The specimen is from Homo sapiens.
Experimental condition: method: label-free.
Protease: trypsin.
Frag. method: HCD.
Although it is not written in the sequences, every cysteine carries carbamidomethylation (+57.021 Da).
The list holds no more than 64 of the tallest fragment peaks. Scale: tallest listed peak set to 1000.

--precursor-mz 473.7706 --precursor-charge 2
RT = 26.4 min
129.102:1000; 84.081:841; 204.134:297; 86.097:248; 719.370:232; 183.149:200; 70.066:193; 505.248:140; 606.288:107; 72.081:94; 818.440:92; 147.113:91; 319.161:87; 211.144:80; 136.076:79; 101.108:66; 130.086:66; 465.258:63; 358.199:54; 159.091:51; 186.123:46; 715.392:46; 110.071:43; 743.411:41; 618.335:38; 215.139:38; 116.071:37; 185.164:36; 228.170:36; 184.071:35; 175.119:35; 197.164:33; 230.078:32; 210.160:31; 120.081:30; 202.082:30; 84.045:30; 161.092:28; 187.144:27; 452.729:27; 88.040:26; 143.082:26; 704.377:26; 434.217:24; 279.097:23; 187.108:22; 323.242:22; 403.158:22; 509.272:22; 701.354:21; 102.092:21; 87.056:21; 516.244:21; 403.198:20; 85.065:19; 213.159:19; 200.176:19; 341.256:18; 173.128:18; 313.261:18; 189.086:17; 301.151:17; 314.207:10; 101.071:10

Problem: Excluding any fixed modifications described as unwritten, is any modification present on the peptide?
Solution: Modifications to report: none.

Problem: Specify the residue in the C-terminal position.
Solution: Lysine, K.

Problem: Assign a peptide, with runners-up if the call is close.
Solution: KVLTWDGK (confidence 99%)

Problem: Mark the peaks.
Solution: 72.08 [imm(V)] | 84.08 [imm(K-NH3)] | 86.10 [imm(L/I)] | 88.04 [imm(D)] | 101.11 [a1] | 129.10 [y1-H2O] | 130.09 [y1-NH3] | 147.11 [y1] | 159.09 [imm(W)] | 186.12 [y2-H2O] | 187.11 [y2-NH3] | 200.18 [a2] | 204.13 [y2] | 210.16 [b2-H2O] | 211.14 [b2-NH3] | 228.17 [b2] | 301.15 [y3-H2O] | 313.26 [a3] | 314.21 [int(VLT)] | 319.16 [y3] | 323.24 [b3-H2O] | 341.26 [b3] | 403.16 [int(TWD)] | 465.26 [precursor-NH3^2] | 516.24 [int(LTWD)] | 606.29 [y5] | 701.35 [y6-H2O] | 719.37 [y6] | 743.41 [b6] | 818.44 [y7]

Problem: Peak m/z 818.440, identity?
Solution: m/z 818.440 is y7: the last 7 residues (VLTWDGK), charge 1+.

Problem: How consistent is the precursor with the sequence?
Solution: Expected m/z 473.7715; deviation -1.8 ppm.